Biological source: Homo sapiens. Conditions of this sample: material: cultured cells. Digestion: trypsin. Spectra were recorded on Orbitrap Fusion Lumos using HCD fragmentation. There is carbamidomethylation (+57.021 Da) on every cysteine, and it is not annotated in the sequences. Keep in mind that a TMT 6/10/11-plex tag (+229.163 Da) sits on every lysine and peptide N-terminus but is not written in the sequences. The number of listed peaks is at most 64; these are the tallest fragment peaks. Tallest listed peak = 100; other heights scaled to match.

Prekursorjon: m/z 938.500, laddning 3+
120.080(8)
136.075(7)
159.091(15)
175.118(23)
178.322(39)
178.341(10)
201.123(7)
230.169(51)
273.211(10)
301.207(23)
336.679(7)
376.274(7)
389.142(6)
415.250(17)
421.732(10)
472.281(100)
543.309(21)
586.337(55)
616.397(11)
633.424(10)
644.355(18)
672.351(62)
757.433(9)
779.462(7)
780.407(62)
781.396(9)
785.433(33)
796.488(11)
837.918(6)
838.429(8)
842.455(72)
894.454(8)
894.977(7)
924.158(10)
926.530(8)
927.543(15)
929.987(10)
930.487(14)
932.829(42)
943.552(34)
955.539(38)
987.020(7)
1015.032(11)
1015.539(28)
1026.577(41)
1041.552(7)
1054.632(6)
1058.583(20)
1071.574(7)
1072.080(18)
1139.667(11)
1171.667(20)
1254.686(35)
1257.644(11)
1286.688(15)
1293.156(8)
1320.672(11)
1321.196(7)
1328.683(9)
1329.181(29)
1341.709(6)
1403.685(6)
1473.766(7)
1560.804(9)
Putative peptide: ANQELGLALDSWDLDFYTKR
Reliability: confident
PTMs: only the fixed ones
Calculated mass: 2812.4801 Da
Backbone bonds with an ion: 18 of 19
From protein: Phosphoribosylformylglycinamidine synthase (PFAS, O15067)
Position in protein: 187-206
Order taken from the database: T18-K19
Marked peaks: {"y1+": 175.12, "y3+": 633.42, "y4+": 796.49, "y5+": 943.55, "y5++": 472.28, "y6+": 1058.58, "y7+": 1171.67, "y7++": 586.34, "y8+": 1286.69, "y10++": 780.41, "y11++": 837.92, "y12++": 894.45, "y13++": 929.99, "y15++": 1015.03, "y16++": 1071.57, "y19+++": 838.43, "b1+": 301.21, "b2+": 415.25, "b3+": 543.31, "b4+": 672.35, "b5+": 785.43, "b6+": 842.46, "b7+": 955.54, "b8+": 1026.58, "b9+": 1139.67, "b10+": 1254.69, "b11+": 1341.71, "y3-NH3+": 616.40, "y4-NH3+": 779.46, "y5-NH3+": 926.53, "y6-NH3+": 1041.55, "a1+": 273.21, "a4+": 644.36, "a7+": 927.54, "precursor-NH3+++": 932.83, "imm F": 120.08, "imm Y": 136.08, "imm W": 159.09, "cleaved tag": 230.17, "y13++ isotope": 930.49, "y16++ isotope": 1072.08}